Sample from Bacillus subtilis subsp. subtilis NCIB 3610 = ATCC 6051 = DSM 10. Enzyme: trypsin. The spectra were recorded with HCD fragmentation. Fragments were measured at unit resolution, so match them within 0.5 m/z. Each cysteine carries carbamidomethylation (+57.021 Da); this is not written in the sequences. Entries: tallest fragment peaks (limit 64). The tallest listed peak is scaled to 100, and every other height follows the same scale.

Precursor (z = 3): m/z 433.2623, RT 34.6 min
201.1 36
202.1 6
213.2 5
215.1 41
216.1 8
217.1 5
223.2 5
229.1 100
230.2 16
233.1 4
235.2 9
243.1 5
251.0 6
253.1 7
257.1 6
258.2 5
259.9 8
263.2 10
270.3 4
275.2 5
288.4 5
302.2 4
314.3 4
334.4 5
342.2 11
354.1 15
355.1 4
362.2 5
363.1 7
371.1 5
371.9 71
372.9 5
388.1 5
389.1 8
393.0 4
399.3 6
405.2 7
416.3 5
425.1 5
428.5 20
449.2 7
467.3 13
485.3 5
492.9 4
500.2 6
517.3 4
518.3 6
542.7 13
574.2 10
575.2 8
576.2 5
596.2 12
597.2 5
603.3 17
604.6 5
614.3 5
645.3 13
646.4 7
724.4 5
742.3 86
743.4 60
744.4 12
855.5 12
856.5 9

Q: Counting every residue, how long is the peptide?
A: 12 residues in total.

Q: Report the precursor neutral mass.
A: 1296.765 Da = 3 × (m/z − 1.00728).

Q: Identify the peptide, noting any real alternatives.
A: TIVEIPAGKLEK (prob. 0.99)

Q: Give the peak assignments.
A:
389.1  y3
517.3  y4
574.2  y5
645.3  y6
742.3  y7
371.9  y7^2
855.5  y8
428.5  y8^2
492.9  y9^2
542.7  y10^2
215.1  b2
724.4  b7
500.2  y4-NH3
425.1  b4-H2O
354.1  b7-H2O^2 or b7-NH3^2
646.4  y6 M+1
856.5  y8 M+1

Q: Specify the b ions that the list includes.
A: b2 and b7.

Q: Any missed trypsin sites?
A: 1, namely after K9.

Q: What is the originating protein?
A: ADP-ribose pyrophosphatase (nudF, P54570), residues 70 to 81.

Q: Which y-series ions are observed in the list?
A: y3, y4, y5, y6, y7, y8, y9 and y10.